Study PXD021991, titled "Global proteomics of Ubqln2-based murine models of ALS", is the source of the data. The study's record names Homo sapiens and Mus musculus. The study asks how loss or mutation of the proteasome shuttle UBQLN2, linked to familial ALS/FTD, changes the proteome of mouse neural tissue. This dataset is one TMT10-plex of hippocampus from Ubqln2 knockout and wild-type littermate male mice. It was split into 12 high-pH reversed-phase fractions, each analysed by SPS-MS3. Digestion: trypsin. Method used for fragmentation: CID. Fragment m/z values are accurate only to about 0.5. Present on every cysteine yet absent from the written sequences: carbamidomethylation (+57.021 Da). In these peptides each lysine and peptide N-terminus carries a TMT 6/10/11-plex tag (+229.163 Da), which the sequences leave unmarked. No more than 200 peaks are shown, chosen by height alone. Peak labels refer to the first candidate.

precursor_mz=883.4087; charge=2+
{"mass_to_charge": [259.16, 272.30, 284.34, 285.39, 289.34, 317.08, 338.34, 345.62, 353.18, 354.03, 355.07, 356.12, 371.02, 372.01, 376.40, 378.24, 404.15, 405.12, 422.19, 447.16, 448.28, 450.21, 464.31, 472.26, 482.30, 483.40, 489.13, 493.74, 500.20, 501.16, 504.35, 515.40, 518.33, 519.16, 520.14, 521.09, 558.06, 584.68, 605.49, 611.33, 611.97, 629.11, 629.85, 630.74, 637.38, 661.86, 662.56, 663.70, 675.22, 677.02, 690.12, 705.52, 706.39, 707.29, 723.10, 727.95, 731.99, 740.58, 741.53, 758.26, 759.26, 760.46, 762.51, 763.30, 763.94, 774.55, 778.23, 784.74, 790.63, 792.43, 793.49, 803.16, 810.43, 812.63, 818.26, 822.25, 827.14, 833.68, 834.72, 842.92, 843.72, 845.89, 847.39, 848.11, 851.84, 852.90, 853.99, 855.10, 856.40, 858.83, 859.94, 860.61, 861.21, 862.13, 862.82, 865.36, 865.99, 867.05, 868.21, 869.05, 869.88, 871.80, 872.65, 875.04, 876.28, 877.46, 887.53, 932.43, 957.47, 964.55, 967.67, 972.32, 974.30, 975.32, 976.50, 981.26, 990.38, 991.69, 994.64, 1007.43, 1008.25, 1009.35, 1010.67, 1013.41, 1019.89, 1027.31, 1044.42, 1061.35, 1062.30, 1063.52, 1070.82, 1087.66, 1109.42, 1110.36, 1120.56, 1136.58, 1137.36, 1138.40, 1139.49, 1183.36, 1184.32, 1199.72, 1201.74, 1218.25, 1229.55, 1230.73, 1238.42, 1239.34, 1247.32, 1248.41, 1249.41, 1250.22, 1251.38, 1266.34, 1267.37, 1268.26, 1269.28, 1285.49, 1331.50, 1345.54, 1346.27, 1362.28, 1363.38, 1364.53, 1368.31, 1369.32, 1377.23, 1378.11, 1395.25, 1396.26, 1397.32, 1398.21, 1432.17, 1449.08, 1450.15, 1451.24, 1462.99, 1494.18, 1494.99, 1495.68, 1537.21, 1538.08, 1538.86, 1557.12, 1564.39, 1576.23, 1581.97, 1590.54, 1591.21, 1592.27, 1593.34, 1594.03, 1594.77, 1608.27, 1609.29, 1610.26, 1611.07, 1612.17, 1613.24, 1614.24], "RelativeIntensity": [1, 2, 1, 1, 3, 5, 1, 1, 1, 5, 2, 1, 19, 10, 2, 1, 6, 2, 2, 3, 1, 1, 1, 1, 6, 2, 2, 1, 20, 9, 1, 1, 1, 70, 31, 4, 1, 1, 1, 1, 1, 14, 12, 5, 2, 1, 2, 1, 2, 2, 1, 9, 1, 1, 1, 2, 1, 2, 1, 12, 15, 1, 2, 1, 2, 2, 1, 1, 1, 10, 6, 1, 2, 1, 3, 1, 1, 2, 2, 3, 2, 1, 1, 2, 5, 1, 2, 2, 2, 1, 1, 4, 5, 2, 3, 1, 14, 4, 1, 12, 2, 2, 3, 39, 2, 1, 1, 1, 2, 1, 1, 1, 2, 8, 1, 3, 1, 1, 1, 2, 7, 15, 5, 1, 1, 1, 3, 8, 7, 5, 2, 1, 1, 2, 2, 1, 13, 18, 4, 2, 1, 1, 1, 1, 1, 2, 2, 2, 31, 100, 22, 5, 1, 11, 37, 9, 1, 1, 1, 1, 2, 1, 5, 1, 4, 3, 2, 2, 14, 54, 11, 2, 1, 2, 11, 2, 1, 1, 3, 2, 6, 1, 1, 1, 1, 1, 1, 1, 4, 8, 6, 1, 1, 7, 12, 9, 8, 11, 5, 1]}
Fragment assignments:
| m/z | ion |
|---|---|
| 371.02 | y3 |
| 500.20 | y4 |
| 629.11 | y5 |
| 758.26 | y6 |
| 974.30 | y8 |
| 1061.35 | y9 |
| 1247.32 | y10 |
| 317.08 | b1 |
| 404.15 | b2 |
| 519.16 | b3 |
| 792.43 | b5 |
| 1008.25 | b7 |
| 1137.36 | b8 |
| 1266.34 | b9 |
| 1395.25 | b10 |
| 354.03 | y3-NH3 |
| 1044.42 | y9-NH3 |
| 861.21 | b6-H2O |
| 1248.41 | b9-H2O |
| 875.04 | precursor-NH3²⁺ |
| 520.14 | b3 iso1 |
| 793.49 | b5 iso1 |
| 862.13 | b6-H2O iso1 |
| 1249.41 | b9-H2O iso1 |
Best hit: SSDWSSEEEEPVR
Confidence in the match: 0.99
Mods: only the fixed ones; Formula: C71[13C]4H113N18[15N]O30; Backbone bonds with an ion: 9 of 12; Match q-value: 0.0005; From protein: Atlastin-1 (Atl1, Q8BH66); Protein positions: 18-30; Taxon: Mus musculus